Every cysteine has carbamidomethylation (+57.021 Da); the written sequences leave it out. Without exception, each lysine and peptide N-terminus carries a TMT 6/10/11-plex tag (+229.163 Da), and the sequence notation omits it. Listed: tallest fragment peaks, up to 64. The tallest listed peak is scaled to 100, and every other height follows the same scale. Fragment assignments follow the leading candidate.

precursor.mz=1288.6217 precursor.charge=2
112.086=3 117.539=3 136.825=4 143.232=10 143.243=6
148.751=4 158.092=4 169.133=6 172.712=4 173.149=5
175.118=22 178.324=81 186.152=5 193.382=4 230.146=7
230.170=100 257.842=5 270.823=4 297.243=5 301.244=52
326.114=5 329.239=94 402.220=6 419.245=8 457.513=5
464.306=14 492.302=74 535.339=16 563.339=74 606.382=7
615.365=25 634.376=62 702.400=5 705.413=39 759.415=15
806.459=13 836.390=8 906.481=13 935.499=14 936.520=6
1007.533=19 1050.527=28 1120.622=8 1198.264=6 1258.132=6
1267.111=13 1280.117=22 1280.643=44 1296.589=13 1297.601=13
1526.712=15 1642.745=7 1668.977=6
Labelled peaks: 175.118 y1, 419.245 y3, 615.365 y5, 702.400 y6, 759.415 y7, 906.481 y8, 1007.533 y9, 1120.622 y10, 1280.643 y11, 1526.712 y13, 329.239 b1, 492.302 b2, 563.339 b3, 634.376 b4, 705.413 b5, 806.459 b6, 935.499 b7, 1050.527 b8, 1296.589 b10, 158.092 y1-NH3, 402.220 y3-NH3, 301.244 a1, 464.306 a2, 535.339 a3, 606.382 a4, 1280.117 precursor-NH3^2+, 112.086 imm R-NH3, 230.170 intact tag, 1297.601 b10 isotope
Best hit: VYAAATEDMDCLTFGSPVLMR
Confidence in the match: 99%
Alternative assignments: none
Modified residues: only the fixed ones | Elemental formula: C109[13C]4H179N26[15N]O35S3 | Calculated monoisotopic mass: 2575.2324 Da | Backbone bonds with an ion: 17 of 20 | Protein: Flap endonuclease 1 (FEN1, P39748) | Organism: Homo sapiens | Precursor neutral mass: 2575.229 Da | Order not fixed by the main ion series: M9-D10, P17-V18, L19-M20

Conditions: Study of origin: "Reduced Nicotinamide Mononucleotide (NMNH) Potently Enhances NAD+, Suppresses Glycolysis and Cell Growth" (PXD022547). Taxon: Homo sapiens. Recorded for this sample: material: cultured cells. Protease used: trypsin. For these measurements the instrument was Orbitrap Fusion Lumos and fragmentation was done by HCD.